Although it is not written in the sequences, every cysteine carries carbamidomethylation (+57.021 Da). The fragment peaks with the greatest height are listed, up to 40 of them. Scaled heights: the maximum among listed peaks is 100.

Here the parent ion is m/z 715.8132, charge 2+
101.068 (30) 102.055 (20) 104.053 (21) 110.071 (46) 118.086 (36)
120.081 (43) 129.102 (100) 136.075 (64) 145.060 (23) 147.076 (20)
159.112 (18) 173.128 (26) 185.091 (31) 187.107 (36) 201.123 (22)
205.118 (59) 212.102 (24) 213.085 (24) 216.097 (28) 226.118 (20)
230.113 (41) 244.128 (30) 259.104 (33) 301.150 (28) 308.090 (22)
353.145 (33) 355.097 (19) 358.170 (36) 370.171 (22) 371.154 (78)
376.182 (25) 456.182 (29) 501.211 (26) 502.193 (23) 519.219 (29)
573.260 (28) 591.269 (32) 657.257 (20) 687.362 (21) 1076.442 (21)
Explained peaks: 118.086 y_1 +V, 205.118 y_2 +S, 376.182 y_5 +GGG, 591.269 y_8 +GGT, 230.113 b_2 +QT, 519.219 b_5 +SAM, 187.107 y_2-18, 244.128 y_3-18, 301.150 y_4-18, 358.170 y_5-18, 573.260 y_8-18, 212.102 b_2-18, 213.085 b_2-17, 370.171 b_4-18, 371.154 b_4-17, 501.211 b_5-18, 502.193 b_5-17, 145.060 int GS, 216.097 int GGT, 259.104 int GGGS, 104.053 imm(M), 120.081 imm(F)
Likeliest peptide: QTSAMSSFGGTGGGSV 0.90
Elemental formula: C57H91N17O24S
Monoisotopic mass: 1429.6144 Da
Precursor mass error: -1.8 ppm
Bonds covered: 6 of 15
Source protein: Keratin, type I cytoskeletal 19 (Krt19, P19001)
Taxon: Mus musculus
Order taken from the database: Q1-T2, S3-M5, S6-F8, G9-T11

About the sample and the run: Sample from Mus musculus. FACS-sorted cells or tissue homogenised in 6 M guanidine HCl, 80% acetonitrile precipitation, HLB µElution SPE, reduction and alkylation; nano-flow LC-MS/MS on Q Exactive Plus, data-dependent acquisition, PEAKS identification. The samples were not digested with a protease.